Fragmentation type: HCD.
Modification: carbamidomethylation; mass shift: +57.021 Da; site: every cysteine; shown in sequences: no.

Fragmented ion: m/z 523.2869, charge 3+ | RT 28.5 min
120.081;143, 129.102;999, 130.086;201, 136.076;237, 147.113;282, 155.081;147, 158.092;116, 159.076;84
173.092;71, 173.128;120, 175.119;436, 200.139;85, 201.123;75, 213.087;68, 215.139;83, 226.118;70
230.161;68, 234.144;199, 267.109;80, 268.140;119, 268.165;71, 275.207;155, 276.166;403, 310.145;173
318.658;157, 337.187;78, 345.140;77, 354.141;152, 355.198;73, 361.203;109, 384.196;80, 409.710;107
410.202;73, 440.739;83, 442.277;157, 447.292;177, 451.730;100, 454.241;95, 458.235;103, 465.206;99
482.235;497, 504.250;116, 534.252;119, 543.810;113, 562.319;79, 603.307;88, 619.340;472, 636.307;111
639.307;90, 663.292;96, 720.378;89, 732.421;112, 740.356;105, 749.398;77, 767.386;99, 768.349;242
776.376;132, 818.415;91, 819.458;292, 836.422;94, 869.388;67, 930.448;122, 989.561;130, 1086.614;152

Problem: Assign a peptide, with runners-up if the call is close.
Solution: KSEHPGLSIGDTAKK
P(correct): 99%
Alternative assignments: none in contention

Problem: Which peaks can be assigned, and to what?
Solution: 147.113 = y1 | 275.207 = y2 | 447.292 = y4 | 562.319 = y5 | 619.340 = y6 | 732.421 = y7 | 819.458 = y8 | 989.561 = y10 | 1086.614 = y11 | 543.810 = y11^2 | 720.378 = y14^2 | 173.092 = b3^2 | 482.235 = b4 | 636.307 = b6 | 318.658 = b6^2 | 749.398 = b7 | 836.422 = b8 | 129.102 = y1-18 | 130.086 = y1-17 | 465.206 = b4-17 | 310.145 = b6-17^2 | 818.415 = b8-18 | 409.710 = b8-18^2 | 410.202 = b8-17^2 | 454.241 = a4 | 268.165 = internal PGL | 345.140 = internal GDTA | 354.141 = internal SEH | 355.198 = internal PGLS

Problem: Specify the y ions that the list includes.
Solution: y1, y2, y4, y5, y6, y7, y8, y10, y11 and y14.

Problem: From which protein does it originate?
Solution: High mobility group protein B2 (HMGB2, P26583), residues 114 to 128.